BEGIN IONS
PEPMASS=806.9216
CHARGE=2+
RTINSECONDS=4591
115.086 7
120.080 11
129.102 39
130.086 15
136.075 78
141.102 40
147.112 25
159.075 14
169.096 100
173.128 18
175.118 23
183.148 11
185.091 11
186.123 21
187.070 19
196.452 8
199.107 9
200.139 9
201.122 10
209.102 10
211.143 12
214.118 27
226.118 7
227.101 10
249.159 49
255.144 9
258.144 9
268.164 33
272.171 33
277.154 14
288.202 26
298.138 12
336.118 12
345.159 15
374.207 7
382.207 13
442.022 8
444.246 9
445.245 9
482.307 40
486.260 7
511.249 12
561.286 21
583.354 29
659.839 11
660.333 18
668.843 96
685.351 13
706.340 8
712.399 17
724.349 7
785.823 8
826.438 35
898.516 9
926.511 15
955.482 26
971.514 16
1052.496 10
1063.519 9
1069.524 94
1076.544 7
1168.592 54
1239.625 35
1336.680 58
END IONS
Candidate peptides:
  LYPAVNENETPLPR - almost certain
Molecular formula: C72H113N19O23
Precursor error: +1.8 ppm
Matched intensity: 71%
Bonds covered: 11 of 13
Precursor neutral mass: 1611.829 Da
Peak annotations:
  175.118 y1
  272.171 y2
  482.307 y4
  583.354 y5
  712.399 y6
  826.438 y7
  955.482 y8
  1069.524 y9
  1168.592 y10
  1239.625 y11
  1336.680 y12
  668.843 y12(2+)
  277.154 b2
  374.207 b3
  445.245 b4
  255.144 y2-NH3
  1052.496 y9-NH3
  659.839 y12-H2O(2+)
  660.333 y12-NH3(2+)
  249.159 a2
  141.102 int. PA-CO
  169.096 int. PA
  183.148 int. PL-CO
  186.123 int. VN-CO
  199.107 int. TP
  211.143 int. PL
  214.118 int. VN
  268.164 int. PAV
  382.207 int. PAVN
  511.249 int. PAVNE
  136.075 imm. Y

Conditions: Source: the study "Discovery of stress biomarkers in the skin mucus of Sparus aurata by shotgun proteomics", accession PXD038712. Species sampled: Sparus aurata. Recorded for this sample: material: skin mucus; treatment: hypoxia. enzyme=trypsin. Spectra from Q Exactive.